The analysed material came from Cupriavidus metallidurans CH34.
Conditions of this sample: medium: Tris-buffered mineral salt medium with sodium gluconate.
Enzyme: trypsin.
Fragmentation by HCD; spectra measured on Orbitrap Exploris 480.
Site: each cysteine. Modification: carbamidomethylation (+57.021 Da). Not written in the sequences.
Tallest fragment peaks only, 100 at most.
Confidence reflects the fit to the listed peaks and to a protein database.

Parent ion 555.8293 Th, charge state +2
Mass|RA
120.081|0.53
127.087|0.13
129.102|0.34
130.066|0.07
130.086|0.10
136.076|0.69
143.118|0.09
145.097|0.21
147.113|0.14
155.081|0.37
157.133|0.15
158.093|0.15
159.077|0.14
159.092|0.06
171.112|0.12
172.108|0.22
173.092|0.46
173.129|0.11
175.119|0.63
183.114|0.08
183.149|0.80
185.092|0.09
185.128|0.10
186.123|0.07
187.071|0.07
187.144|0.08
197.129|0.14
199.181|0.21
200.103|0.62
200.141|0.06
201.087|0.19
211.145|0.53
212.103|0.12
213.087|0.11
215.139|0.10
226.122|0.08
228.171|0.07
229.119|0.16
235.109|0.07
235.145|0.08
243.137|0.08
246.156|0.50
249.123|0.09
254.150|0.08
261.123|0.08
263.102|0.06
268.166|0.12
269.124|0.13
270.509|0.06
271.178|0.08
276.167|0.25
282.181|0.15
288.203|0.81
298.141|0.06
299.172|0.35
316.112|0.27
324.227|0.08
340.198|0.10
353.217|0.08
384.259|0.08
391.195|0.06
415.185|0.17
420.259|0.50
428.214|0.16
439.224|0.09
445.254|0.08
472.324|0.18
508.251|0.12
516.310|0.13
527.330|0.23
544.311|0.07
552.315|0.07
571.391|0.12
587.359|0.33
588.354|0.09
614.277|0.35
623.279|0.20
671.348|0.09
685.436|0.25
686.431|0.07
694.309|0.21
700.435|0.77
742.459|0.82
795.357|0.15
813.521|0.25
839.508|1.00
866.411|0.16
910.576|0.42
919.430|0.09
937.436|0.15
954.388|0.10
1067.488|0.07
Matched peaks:
| m/z | ion |
|---|---|
| 175.119 | y1 +R |
| 288.203 | y2 +L |
| 516.310 | y4 +LD |
| 587.359 | y5 +A |
| 700.435 | y6 +L |
| 813.521 | y7 +L |
| 910.576 | y8 +P |
| 201.087 | b2 +AE |
| 298.141 | b3 +P |
| 158.093 | y1-NH3 |
| 271.178 | y2-NH3 |
| 173.092 | a2 |
| 324.227 | PLL internal |
Candidate sequences: {"AEPLLALDLR": 0.99}
Molecular formula: C50H87N13O15 | Calculated monoisotopic mass: 1109.6445 Da | Precursor error: -0.4 ppm | Bond coverage: 7 of 9